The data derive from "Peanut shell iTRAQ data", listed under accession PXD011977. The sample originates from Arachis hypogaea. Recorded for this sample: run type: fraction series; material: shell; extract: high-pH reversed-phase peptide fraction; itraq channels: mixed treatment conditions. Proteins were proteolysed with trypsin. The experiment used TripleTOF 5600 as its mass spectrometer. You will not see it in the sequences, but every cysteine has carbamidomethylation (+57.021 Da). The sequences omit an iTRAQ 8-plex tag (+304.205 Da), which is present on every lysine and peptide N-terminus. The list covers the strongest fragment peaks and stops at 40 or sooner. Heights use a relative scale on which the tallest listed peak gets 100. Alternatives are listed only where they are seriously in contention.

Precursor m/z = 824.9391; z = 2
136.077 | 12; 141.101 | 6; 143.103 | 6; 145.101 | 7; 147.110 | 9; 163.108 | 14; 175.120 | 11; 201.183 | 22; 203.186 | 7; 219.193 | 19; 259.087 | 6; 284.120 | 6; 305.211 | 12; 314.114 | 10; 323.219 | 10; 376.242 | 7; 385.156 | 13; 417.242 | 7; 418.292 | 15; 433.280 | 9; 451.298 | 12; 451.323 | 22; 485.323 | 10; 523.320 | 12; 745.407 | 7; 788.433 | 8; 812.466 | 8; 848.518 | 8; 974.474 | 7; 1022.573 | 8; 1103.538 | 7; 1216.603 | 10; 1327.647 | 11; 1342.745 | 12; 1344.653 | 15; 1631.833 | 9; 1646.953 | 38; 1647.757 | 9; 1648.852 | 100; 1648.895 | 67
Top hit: QLEGELEELER (fairly high)
Calculated mass: 1647.8622 Da | Mass error: +0.9 ppm | Explained intensity: 11% | Cleavages seen: 5 of 10 | Organism: Arachis hypogaea | Residues the ladder does not order: G4-E8, L9-E10
Fragment assignments: whole tag at 305.211 | y1 at 175.120 | y10 at 1216.603 | b1 at 433.280 | y9 at 1103.538 | y8 at 974.474 | y3 at 417.242